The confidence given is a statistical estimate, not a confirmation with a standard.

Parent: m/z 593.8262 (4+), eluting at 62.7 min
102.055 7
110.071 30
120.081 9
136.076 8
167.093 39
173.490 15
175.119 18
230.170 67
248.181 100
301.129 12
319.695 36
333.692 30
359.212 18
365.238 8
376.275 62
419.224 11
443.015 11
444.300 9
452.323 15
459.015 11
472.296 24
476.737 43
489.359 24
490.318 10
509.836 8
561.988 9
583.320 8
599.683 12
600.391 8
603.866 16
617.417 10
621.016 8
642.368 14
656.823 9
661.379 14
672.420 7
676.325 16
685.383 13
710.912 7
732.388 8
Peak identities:
230.170: tag ion
376.275: y1
476.737: b6 2+
110.071: Imm-H
333.692: b3 2+
472.296: b2
359.212: b1
603.866: y7 2+
452.323: y4 2+
661.379: y8 2+
419.224: b5 2+
444.300: a2
509.836: y5 2+
710.912: y9 2+
102.055: Imm-E
Candidate sequences:
1. [TMT6plex]-EIH[Carbamidomethyl]GNDVDGMDLGK[TMT6plex]K[TMT6plex]: favoured
Observed mass: 2371.276 Da

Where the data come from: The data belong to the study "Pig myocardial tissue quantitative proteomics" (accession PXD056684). Sample organism: Sus scrofa domesticus. Experimental condition: strain: Large White; material: myocardial tissue. Proteins were subjected to digestion with trypsin. Instrument = Orbitrap Fusion; fragmentation = HCD.